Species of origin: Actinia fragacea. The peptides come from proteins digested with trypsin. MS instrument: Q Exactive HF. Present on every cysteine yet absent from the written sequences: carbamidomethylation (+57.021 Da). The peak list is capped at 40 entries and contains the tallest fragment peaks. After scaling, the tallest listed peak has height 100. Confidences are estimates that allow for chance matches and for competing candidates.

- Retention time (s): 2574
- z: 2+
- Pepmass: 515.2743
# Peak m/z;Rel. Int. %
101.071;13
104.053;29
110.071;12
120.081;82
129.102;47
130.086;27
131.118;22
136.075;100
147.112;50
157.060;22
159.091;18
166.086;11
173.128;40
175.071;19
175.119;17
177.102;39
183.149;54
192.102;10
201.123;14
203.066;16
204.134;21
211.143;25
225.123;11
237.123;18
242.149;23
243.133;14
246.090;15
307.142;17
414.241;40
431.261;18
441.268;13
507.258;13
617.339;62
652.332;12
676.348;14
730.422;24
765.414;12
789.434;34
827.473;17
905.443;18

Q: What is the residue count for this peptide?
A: 9 residues in total.

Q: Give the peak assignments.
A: 129.102 [y1-H2O], 130.086 [y1-NH3], 147.112 [y1], 159.091 [imm W], 175.071 [a2], 203.066 [b2], 414.241 [y7(2+)], 431.261 [y4], 617.339 [y5], 730.422 [y6], 827.473 [y7]

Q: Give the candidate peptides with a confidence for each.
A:
1. SDPLWANVK (confident, 99%)